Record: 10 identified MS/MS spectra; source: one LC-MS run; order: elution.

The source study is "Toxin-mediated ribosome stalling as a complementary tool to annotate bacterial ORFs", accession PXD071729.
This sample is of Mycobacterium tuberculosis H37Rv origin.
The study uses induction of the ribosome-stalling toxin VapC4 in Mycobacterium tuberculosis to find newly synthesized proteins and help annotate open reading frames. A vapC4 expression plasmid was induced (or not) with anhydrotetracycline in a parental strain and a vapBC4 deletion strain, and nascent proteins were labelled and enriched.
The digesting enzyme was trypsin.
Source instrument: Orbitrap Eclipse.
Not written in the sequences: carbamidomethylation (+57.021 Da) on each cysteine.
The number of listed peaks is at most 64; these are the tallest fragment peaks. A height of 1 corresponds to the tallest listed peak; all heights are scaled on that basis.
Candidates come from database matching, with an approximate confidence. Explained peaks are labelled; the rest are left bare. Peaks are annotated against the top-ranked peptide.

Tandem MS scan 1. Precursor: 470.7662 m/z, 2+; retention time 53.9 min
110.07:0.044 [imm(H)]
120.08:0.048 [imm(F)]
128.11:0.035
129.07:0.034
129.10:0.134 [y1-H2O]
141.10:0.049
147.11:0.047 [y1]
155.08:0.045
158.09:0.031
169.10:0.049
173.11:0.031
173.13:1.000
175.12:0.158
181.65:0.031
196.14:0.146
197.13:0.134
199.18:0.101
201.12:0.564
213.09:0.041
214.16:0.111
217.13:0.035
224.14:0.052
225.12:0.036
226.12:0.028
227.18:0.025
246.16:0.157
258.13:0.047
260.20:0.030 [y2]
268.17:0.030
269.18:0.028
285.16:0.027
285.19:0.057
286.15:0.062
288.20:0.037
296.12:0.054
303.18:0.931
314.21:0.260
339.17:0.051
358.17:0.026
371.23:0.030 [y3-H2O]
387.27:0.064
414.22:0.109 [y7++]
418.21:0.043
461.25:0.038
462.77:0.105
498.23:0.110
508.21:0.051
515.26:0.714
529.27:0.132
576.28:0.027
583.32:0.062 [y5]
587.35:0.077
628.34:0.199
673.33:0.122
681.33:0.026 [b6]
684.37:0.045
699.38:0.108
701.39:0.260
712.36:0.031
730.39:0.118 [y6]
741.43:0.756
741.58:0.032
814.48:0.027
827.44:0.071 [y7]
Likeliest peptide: IPFGHELK (fairly confident)
PTMs: none
Chemical formula: C45H69N11O11
Theoretical neutral mass: 939.5178 Da
Backbone bonds with an ion: 5 of 7
Neutral mass: 939.518 Da
Order not fixed by the main ion series: G4-E6
Further peaks fit a co-eluting peptide: TVLIPDQR (2+, m/z 471.28): 175.12 (y1), 201.12 (b2), 303.18 (y2), 314.21 (b3), 418.21 (y3), 515.26 (y4), 628.34 (y5), 741.43 (y6)

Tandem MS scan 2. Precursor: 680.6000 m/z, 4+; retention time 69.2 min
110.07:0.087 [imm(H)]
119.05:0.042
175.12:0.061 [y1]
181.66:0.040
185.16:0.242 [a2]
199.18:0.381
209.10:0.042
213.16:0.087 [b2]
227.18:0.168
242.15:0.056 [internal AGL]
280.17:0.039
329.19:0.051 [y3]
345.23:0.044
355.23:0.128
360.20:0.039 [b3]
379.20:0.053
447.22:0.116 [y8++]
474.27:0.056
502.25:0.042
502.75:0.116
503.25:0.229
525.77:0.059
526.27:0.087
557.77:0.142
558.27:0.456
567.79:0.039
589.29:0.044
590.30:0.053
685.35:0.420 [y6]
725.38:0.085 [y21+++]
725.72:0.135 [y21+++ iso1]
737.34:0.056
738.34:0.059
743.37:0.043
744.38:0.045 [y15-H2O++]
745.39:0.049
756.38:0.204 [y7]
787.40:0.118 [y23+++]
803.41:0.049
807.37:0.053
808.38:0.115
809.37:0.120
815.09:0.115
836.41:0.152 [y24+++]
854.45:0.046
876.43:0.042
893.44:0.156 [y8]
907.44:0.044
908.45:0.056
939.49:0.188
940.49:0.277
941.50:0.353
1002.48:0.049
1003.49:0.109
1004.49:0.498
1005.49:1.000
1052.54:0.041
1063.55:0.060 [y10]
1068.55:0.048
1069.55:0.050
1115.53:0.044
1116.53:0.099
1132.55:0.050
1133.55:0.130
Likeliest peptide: IVM(+15.99)ADSRPLTNVNSAAGLHAPMQPGR (fairly confident)
PTMs: oxidation on M3
Chemical formula: C114H191N37O36S2
Theoretical neutral mass: 2718.3694 Da
Backbone bonds with an ion: 9 of 25
Neutral mass: 2718.371 Da
Order not fixed by the main ion series: I1-V2, A4-D5, S6-A16, G17-L18, P21-Q23, P24-G25
Further peaks fit a co-eluting peptide: LIQPVAM(+15.99)DEGLR (2+, m/z 679.36): 227.18 (b2), 345.23 (y3), 355.23 (b3), 474.27 (y4), 589.29 (y5), 807.37 (y7), 1003.49 (y9)

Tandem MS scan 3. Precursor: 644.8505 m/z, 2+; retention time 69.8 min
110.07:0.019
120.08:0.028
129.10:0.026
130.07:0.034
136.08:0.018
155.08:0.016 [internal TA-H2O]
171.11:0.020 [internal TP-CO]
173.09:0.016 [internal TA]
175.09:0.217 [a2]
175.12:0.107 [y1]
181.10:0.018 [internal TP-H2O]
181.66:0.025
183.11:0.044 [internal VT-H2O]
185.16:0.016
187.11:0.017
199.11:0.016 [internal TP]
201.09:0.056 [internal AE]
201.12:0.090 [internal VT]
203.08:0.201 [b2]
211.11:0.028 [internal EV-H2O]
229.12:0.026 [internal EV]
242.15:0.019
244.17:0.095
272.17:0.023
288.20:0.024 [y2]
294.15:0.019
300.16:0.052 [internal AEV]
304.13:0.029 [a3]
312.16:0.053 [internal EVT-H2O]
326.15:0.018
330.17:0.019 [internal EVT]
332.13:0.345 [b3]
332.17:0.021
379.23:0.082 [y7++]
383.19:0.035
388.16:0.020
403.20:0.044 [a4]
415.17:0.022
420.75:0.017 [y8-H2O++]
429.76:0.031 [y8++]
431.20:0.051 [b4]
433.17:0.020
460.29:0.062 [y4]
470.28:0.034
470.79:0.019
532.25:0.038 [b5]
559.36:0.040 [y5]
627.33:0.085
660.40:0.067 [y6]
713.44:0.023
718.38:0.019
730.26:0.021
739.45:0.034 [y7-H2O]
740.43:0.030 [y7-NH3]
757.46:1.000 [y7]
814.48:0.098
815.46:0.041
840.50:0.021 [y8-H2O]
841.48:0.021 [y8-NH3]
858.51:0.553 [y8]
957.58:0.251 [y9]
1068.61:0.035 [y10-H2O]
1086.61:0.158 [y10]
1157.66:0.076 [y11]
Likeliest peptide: MAEVTPTVTALR (confident)
PTMs: none
Chemical formula: C55H97N15O18S
Theoretical neutral mass: 1287.6857 Da
Backbone bonds with an ion: 10 of 11
Neutral mass: 1287.686 Da
Order not fixed by the main ion series: T9-A10

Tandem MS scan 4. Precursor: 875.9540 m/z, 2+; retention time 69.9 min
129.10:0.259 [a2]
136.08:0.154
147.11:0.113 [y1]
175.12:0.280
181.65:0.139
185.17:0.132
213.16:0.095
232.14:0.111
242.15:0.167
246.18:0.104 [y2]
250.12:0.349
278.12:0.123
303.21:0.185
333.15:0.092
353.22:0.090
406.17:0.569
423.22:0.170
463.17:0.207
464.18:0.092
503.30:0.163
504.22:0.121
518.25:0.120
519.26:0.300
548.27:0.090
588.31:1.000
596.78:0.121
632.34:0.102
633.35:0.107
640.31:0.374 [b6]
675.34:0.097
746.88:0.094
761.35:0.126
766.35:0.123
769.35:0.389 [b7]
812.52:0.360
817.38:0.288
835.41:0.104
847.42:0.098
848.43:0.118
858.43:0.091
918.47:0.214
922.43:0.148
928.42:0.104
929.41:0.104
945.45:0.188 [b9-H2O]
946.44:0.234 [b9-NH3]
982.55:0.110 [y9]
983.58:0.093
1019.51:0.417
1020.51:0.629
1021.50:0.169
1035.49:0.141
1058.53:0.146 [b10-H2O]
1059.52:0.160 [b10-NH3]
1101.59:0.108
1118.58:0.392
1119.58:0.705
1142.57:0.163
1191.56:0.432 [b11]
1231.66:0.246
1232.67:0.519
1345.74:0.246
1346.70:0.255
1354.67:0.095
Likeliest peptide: GVPRDDEPPLDLSNVK (fairly confident)
PTMs: none
Chemical formula: C75H123N21O27
Theoretical neutral mass: 1749.8897 Da
Backbone bonds with an ion: 5 of 15
Neutral mass: 1749.893 Da
Order not fixed by the main ion series: G1-D6, P8-D11, L12-N14
Further peaks fit a co-eluting peptide: NYQLLVTAQTDAEKR (2+, m/z 875.46): 175.12 (y1), 278.12 (b2), 303.21 (y2), 406.17 (b3), 519.26 (b4), 632.34 (b5), 847.42 (y7), 918.47 (y8), 1019.51 (y9), 1118.58 (y10)

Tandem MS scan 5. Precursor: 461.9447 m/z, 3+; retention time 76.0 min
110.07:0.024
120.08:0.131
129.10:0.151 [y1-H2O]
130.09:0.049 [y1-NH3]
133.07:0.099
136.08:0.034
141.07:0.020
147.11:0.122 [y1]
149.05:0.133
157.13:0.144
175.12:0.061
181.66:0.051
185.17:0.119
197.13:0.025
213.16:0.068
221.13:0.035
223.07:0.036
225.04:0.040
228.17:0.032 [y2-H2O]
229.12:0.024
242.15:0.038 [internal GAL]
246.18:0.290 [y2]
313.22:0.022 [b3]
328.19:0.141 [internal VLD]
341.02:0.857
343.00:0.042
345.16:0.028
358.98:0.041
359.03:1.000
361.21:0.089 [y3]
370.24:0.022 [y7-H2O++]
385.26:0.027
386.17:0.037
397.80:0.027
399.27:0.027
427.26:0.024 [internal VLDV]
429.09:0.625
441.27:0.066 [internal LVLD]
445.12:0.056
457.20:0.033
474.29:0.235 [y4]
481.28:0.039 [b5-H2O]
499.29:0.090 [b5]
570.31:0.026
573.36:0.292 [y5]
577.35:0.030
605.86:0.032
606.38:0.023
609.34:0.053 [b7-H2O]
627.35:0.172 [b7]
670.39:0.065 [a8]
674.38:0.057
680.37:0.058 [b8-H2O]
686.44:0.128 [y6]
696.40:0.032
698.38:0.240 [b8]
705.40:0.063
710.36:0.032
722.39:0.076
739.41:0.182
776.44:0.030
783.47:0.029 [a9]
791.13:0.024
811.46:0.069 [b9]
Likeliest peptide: KLAEGAGALVLDVK (confident)
PTMs: none
Chemical formula: C62H110N16O19
Theoretical neutral mass: 1382.8133 Da
Backbone bonds with an ion: 9 of 13
Neutral mass: 1382.812 Da
Order not fixed by the main ion series: K1-A3, E4-G5, A6-G7

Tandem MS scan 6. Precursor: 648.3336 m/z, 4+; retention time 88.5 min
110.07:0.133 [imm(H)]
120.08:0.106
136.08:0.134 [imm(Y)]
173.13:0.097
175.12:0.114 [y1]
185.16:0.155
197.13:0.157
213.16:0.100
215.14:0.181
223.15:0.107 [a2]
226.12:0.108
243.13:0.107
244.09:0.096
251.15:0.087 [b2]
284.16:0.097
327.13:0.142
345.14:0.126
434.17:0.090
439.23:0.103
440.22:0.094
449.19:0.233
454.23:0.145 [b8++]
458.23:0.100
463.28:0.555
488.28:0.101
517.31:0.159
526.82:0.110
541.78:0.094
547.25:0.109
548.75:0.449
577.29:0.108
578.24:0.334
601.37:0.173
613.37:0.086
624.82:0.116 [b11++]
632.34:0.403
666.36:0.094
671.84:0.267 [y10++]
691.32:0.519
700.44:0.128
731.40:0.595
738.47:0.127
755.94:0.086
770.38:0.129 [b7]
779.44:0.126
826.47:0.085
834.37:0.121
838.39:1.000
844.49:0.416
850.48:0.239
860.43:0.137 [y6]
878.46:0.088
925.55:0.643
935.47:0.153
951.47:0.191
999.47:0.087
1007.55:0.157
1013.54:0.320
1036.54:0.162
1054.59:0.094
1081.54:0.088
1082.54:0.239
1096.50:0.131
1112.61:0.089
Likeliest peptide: HIGVEYAHILDPEQKEWLEQR (fairly confident)
PTMs: none
Chemical formula: C117H176N32O35
Theoretical neutral mass: 2589.2976 Da
Backbone bonds with an ion: 6 of 20
Neutral mass: 2589.305 Da
Order not fixed by the main ion series: H1-I2, G3-A7, I9-D11, P12-K15, E16-Q20
Further peaks fit a co-eluting peptide: SPVYALINTYR (2+, m/z 648.85): 284.16 (b3), 439.23 (y3), 666.36 (y5), 779.44 (y6), 850.48 (y7), 1013.54 (y8), 1112.61 (y9)

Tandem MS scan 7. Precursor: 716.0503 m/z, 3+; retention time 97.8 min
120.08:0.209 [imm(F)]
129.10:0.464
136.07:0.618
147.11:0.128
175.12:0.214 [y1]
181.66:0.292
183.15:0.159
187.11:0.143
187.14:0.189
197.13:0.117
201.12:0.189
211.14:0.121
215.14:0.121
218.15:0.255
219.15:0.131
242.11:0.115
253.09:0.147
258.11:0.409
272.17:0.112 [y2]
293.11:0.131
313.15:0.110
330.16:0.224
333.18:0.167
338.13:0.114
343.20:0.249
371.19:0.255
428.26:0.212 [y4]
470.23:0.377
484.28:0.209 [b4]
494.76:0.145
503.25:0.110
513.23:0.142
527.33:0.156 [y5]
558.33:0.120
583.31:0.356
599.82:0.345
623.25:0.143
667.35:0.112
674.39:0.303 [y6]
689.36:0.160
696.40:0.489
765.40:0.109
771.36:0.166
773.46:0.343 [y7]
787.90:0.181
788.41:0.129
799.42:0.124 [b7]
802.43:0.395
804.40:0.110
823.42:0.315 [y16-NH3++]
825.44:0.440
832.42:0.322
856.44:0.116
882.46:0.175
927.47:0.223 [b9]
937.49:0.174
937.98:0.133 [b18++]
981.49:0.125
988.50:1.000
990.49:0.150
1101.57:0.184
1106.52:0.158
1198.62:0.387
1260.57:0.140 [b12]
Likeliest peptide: RLVDLSDAGM(+15.99)EGIVFVGVPR (fairly confident)
PTMs: oxidation on M10
Chemical formula: C94H156N26O29S
Theoretical neutral mass: 2145.1252 Da
Backbone bonds with an ion: 10 of 19
Neutral mass: 2145.129 Da
Order not fixed by the main ion series: R1-D4, L5-D7, A8-G9, M10-G12, G17-V18
Further peaks fit a co-eluting peptide: AADILKDESYKVTGTAPIYEILHDAK (4+, m/z 716.13): 147.11 (y1), 218.15 (y2), 258.11 (b3), 371.19 (b4), 470.23 (y4), 583.31 (y5), 696.40 (y6), 825.44 (y7), 856.44 (b8), 988.50 (y8), 1106.52 (b10)

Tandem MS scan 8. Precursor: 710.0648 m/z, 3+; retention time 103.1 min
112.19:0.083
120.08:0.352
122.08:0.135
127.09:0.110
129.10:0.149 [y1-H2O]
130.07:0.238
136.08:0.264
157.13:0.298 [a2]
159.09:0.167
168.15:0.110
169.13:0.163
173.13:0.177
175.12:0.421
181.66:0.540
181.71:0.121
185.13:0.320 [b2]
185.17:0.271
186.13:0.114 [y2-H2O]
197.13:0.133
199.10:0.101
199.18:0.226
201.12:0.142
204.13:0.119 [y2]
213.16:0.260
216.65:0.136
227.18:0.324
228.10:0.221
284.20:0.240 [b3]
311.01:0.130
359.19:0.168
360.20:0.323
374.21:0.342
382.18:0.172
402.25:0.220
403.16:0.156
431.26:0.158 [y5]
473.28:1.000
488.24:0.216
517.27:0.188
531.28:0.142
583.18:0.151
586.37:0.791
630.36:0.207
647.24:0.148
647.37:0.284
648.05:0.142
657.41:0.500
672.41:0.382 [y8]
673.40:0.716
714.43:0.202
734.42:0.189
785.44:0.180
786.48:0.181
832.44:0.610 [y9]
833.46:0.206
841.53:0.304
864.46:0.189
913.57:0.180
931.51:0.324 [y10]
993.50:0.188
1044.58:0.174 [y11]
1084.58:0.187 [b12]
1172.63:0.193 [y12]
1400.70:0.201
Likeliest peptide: IAVIGTGSTGVQLVCGLAGVAGK (fairly confident)
PTMs: only the fixed ones
Chemical formula: C92H162N26O29S
Theoretical neutral mass: 2127.1722 Da
Backbone bonds with an ion: 9 of 22
Neutral mass: 2127.173 Da
Order not fixed by the main ion series: I1-A2, I4-V11, G16-A18, G19-A21, G22-K23
Further peaks fit a co-eluting peptide: SSALEVSCPGPEAALALVGAAR (3+, m/z 709.37): 175.12 (y1), 359.19 (b4), 374.21 (y4), 473.28 (y5), 488.24 (b5), 586.37 (y6), 657.41 (y7), 841.53 (y9)

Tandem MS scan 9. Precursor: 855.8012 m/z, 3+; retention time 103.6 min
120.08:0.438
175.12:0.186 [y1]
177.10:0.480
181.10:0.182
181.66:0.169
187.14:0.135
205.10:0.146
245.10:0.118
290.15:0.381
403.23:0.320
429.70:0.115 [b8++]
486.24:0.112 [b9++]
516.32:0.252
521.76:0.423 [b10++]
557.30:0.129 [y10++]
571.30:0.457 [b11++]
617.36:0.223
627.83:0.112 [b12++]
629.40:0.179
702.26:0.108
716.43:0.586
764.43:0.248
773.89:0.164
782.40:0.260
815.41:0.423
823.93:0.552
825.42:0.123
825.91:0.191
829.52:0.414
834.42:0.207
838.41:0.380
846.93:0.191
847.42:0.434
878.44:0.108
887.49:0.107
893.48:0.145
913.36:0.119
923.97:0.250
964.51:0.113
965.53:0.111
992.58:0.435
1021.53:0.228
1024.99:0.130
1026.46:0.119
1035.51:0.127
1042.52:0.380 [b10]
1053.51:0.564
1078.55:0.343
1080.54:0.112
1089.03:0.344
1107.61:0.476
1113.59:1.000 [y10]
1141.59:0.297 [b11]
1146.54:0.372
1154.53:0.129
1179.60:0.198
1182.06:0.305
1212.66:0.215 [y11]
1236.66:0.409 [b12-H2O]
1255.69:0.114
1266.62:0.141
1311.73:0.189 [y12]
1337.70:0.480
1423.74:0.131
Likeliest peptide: RISSDDSPIAVLVVPTNEELAIAR (fairly confident)
PTMs: none
Chemical formula: C111H189N31O38
Theoretical neutral mass: 2564.3810 Da
Backbone bonds with an ion: 8 of 23
Neutral mass: 2564.382 Da
Order not fixed by the main ion series: R1-P8, P15-A23

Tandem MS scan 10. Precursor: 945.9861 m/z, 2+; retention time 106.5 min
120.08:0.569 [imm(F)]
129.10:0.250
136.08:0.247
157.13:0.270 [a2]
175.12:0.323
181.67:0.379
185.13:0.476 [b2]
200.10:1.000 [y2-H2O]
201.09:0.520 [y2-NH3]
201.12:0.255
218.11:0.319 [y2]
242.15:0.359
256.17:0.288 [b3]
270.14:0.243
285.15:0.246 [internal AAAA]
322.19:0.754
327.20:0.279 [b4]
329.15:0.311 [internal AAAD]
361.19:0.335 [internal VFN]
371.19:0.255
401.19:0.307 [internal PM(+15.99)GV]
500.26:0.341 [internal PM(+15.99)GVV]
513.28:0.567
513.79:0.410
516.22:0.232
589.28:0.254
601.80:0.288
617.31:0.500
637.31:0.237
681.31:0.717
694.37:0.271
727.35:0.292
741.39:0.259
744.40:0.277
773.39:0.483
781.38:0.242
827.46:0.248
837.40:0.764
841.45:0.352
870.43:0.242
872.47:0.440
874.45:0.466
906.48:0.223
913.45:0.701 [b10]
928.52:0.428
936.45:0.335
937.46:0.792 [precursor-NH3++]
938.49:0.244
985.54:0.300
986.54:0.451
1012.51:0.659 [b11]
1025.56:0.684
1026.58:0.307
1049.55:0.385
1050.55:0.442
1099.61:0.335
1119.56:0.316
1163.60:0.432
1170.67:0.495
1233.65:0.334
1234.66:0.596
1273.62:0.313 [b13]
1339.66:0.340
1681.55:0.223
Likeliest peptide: LAAAADPM(+15.99)GVVFNLSSLQA (fairly confident)
PTMs: oxidation on M8
Chemical formula: C83H135N21O27S
Theoretical neutral mass: 1889.9557 Da
Backbone bonds with an ion: 7 of 18
Neutral mass: 1889.958 Da
Order not fixed by the main ion series: L1-A2, A5-V10, F12-N13, L14-L17, Q18-A19
Further peaks fit a co-eluting peptide: ALGEADVALIVGVPM(+15.99)DFR (2+, m/z 945.00): 175.12 (y1), 242.15 (b3), 322.19 (y2), 371.19 (b4), 681.31 (y5), 837.40 (y7), 1049.55 (y9)